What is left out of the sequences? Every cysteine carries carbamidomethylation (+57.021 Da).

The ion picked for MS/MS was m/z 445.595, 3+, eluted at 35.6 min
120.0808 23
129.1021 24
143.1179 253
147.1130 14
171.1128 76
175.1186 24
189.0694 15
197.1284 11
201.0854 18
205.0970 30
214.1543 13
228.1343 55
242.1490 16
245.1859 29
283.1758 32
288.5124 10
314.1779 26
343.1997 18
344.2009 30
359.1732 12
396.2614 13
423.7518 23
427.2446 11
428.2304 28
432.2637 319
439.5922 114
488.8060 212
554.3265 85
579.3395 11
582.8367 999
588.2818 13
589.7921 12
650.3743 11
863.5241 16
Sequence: GLGMLPVAPRPAR, 90%
Mods: none
Formula: C59H103N19O14S
Calculated mass: 1333.7653 Da
Measured neutral mass: 1333.763 Da
Residues whose order the peaks leave open: G1-L2, P6-A12
Peak identities: a2 = 143.12, b2 = 171.11, y1 = 175.12, int(GM) = 189.07, int(PV) = 197.13, b3 = 228.13, b4 = 359.17, y8-NH3²⁺ = 423.75, y8²⁺ = 432.26, precursor-H2O³⁺ = 439.59, y9²⁺ = 488.81, y10²⁺ = 554.33, y5-NH3 = 579.34, y11²⁺ = 582.84, b7-H2O = 650.37, y8 = 863.52

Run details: Method used for fragmentation: HCD. No biological sample was used; the peptides were synthesised.